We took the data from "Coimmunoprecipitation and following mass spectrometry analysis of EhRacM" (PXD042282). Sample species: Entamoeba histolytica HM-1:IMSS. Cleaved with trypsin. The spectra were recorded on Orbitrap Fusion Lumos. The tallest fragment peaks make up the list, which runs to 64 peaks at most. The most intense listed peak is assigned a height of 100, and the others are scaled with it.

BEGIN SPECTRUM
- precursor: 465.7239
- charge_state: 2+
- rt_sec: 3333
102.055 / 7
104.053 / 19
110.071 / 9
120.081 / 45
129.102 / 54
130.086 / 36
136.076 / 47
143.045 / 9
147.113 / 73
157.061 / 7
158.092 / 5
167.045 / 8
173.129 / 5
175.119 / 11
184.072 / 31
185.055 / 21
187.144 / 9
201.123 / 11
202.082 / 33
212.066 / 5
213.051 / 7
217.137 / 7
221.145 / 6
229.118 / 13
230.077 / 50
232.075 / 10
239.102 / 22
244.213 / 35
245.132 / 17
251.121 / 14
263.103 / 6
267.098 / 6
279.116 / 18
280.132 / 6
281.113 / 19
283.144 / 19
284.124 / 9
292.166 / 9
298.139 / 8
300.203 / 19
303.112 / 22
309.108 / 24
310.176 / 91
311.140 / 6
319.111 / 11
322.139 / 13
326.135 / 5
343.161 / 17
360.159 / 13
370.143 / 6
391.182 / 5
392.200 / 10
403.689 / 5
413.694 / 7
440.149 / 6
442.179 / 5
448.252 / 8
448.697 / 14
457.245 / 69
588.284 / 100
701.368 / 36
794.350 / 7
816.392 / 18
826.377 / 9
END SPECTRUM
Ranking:
- NDLMFYK [0.99]
Mods: none | Monoisotopic mass: 929.4317 Da | Intensity explained: 68% | Cleavages seen: 6 of 6 | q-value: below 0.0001 | From protein: Glycosyltransferase, putative (EHI_085980, C4M353) | Neutral mass: 929.433 Da | Residues whose order the peaks leave open: none
Peak identities: 147.113 [y(1)]; 310.176 [y(2)]; 457.245 [y(3)]; 588.284 [y(4)]; 701.368 [y(5)]; 816.392 [y(6)]; 230.077 [b(2)]; 343.161 [b(3)]; 129.102 [y(1)-H2O]; 130.086 [y(1)-NH3]; 292.166 [y(2)-H2O]; 212.066 [b(2)-H2O]; 213.051 [b(2)-NH3]; 326.135 [b(3)-NH3]; 202.082 [a(2)]; 201.123 [internal DL-CO]; 217.137 [internal LM-CO]; 229.118 [internal DL]; 245.132 [internal LM]; 251.121 [internal MF-CO]; 279.116 [internal MF]; 283.144 [internal FY-CO]; 311.140 [internal FY]; 360.159 [internal DLM]; 392.200 [internal LMF]; 442.179 [internal MFY]; 104.053 [immonium M]; 120.081 [immonium F]; 136.076 [immonium Y]